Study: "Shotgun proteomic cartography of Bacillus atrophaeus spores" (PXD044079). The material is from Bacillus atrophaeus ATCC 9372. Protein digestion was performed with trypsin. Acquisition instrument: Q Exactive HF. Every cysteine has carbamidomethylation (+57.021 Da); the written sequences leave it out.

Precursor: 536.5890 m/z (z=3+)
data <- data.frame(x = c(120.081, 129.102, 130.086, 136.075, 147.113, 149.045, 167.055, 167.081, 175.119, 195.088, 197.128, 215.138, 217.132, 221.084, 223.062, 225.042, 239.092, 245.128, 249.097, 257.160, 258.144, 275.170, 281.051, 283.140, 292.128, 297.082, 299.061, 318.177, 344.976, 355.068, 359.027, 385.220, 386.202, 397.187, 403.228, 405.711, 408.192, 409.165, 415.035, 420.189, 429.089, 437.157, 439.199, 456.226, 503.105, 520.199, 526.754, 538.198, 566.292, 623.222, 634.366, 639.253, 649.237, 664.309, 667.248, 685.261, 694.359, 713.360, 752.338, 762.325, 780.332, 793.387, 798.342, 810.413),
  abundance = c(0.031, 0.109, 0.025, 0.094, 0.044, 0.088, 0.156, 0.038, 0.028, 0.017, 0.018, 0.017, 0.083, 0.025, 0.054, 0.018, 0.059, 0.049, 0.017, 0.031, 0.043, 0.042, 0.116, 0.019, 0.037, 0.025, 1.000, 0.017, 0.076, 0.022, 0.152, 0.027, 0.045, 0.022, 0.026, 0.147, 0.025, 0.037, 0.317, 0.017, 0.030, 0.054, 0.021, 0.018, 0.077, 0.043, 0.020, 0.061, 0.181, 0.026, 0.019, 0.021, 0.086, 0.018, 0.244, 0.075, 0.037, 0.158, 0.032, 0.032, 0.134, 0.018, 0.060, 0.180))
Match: EMGHTELPFYQQK (confidence 0.99)
Chemical formula: C72H106N18O22S
Precursor mass error: +0.1 ppm
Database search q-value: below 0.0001
Organism: Bacillus atrophaeus
Precursor neutral mass: 1606.745 Da
Stretches of unproven order: E1-E6
Fragment assignments:
147.113 → y1
275.170 → y2
403.228 → y3
566.292 → y4
713.360 → y5
810.413 → y6
405.711 → y6²⁺
685.261 → b6
798.342 → b7
129.102 → y1-H2O
130.086 → y1-NH3
257.160 → y2-H2O
258.144 → y2-NH3
385.220 → y3-H2O
386.202 → y3-NH3
793.387 → y6-NH3
437.157 → b4-H2O
667.248 → b6-H2O
780.332 → b7-H2O
439.199 → b8-H2O²⁺
408.192 → int. PFY
420.189 → int. YQQ
664.309 → int. PFYQQ
120.081 → immonium F
136.075 → immonium Y